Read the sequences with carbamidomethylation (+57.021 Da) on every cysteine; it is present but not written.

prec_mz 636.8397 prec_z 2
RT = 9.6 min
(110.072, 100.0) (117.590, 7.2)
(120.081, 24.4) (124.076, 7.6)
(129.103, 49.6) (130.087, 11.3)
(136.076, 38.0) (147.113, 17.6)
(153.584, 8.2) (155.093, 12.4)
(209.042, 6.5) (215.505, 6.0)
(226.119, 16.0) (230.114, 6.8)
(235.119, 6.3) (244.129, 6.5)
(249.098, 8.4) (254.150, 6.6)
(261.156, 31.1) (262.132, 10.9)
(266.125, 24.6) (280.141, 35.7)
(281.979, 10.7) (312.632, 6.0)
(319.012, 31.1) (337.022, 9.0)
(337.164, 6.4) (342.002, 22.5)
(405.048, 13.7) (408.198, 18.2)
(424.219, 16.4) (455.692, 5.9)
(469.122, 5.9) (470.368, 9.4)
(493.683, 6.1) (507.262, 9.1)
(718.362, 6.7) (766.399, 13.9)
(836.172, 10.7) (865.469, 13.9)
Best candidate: AAHQVAGTLYNK
Reliability: 0.99
Modifications: none
Chemical formula: C56H89N17O17
Calculated mass: 1271.6622 Da
Bonds covered: 6 of 11
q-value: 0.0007
Source protein: D-3-phosphoglycerate dehydrogenase (serA, A0A0K2GHQ9)
Position in protein: 426-437
Organism: Nitrospira moscoviensis
Neutral mass: 1271.665 Da
Ion assignments:
(110.072, 100.0)(immonium H) (117.590, 7.2)(unassigned)
(120.081, 24.4)(unassigned) (124.076, 7.6)(unassigned)
(129.103, 49.6)(y1-H2O) (130.087, 11.3)(y1-NH3)
(136.076, 38.0)(immonium Y) (147.113, 17.6)(y1)
(153.584, 8.2)(unassigned) (155.093, 12.4)(unassigned)
(209.042, 6.5)(unassigned) (215.505, 6.0)(unassigned)
(226.119, 16.0)(unassigned) (230.114, 6.8)(internal AGT)
(235.119, 6.3)(unassigned) (244.129, 6.5)(y2-NH3)
(249.098, 8.4)(unassigned) (254.150, 6.6)(unassigned)
(261.156, 31.1)(y2) (262.132, 10.9)(b3-H2O)
(266.125, 24.6)(internal HQ) (280.141, 35.7)(b3)
(281.979, 10.7)(unassigned) (312.632, 6.0)(unassigned)
(319.012, 31.1)(unassigned) (337.022, 9.0)(unassigned)
(337.164, 6.4)(internal AHQ) (342.002, 22.5)(unassigned)
(405.048, 13.7)(unassigned) (408.198, 18.2)(b4)
(424.219, 16.4)(y3) (455.692, 5.9)(unassigned)
(469.122, 5.9)(unassigned) (470.368, 9.4)(unassigned)
(493.683, 6.1)(unassigned) (507.262, 9.1)(b5)
(718.362, 6.7)(b8-H2O) (766.399, 13.9)(y7)
(836.172, 10.7)(unassigned) (865.469, 13.9)(y8)

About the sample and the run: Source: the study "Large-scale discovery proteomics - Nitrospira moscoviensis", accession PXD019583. The sample was obtained from Nitrospira moscoviensis. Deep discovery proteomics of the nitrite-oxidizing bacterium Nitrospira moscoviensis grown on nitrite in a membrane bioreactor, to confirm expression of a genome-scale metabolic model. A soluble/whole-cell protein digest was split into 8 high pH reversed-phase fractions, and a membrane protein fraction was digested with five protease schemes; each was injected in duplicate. Conditions of this sample: strain: M-1; genome: NZ_CP011801.1; material: cells; medium: NOB mineral salts medium with nitrite; setting: membrane bioreactor, steady state; extract: membrane protein fraction (DDM solubilised). Digestion of the proteins employed trypsin. Tandem mass spectra were obtained on Q Exactive.